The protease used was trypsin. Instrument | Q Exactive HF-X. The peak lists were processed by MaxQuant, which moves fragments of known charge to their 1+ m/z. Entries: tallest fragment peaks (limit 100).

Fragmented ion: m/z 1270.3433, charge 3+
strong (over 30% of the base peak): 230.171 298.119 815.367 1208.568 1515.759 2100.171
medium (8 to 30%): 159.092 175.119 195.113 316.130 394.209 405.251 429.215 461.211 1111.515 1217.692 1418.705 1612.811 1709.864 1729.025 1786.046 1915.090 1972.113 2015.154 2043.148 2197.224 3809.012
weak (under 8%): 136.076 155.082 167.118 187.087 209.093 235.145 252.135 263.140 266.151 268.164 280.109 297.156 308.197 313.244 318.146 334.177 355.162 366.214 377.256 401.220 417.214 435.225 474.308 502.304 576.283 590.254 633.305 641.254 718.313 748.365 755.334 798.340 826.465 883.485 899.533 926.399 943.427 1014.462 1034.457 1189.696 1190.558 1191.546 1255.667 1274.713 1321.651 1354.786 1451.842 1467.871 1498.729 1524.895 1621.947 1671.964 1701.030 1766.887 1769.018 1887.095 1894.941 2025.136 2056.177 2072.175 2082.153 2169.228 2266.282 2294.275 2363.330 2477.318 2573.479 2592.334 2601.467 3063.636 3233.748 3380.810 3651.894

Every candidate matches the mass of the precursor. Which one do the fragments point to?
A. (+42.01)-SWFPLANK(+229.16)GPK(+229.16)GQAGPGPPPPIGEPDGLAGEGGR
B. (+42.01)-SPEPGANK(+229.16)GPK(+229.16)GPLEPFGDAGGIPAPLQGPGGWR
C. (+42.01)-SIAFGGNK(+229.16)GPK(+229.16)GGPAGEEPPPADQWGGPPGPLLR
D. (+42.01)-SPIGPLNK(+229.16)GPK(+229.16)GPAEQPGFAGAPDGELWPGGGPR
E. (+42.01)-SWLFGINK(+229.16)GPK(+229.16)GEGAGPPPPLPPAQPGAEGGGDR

Candidate E. Counting the matched b and y ions gives 2 for A, 1 for B, 3 for C, 3 for D and 35 for E.

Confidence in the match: almost certain, 99%
Labelled peaks: 155.082 [internal GP], 159.092 [immonium W], 167.118 [internal PP-CO], 175.119 [y1], 195.113 [internal PP], 230.171 [intact tag], 252.135 [internal GPP], 266.151 [internal PPA], 297.156 [internal PAQ], 298.119 [b2-H2O], 308.197 [internal PPL], 316.130 [b2], 355.162 [internal PGAE], 394.209 [internal PPAQ], 401.220 [a3], 405.251 [internal PPPL], 429.215 [b3], 461.211 [y5], 502.304 [internal PPPPL], 576.283 [b4], 590.254 [y6], 633.305 [b5], 718.313 [y8], 798.340 [y9-NH3], 815.367 [y9], 926.399 [y10-NH3], 943.427 [y10], 1014.462 [y11], 1111.515 [y12], 1189.696 [a8], 1190.558 [y13-H2O], 1191.546 [y13-NH3], 1208.568 [y13], 1217.692 [b8], 1274.713 [b9], 1321.651 [y14], 1418.705 [y15], 1498.729 [y16-NH3], 1515.759 [y16], 1612.811 [y17], 1701.030 [a11], 1709.864 [y18], 1729.025 [b11], 1766.887 [y19], 1769.018 [b12-NH3], 1786.046 [b12], 1887.095 [a13], 1894.941 [y21], 1915.090 [b13], 1972.113 [b14], 2015.154 [a15], 2025.136 [b15-H2O], 2043.148 [b15], 2072.175 [a16], 2082.153 [b16-H2O], 2100.171 [b16], 2169.228 [a17], 2197.224 [b17], 2266.282 [a18], 2294.275 [b18], 2573.479 [a21], 2592.334 [y26], 2601.467 [b21], 3063.636 [y28], 3233.748 [y30], 3380.810 [y31], 3809.012 [parent]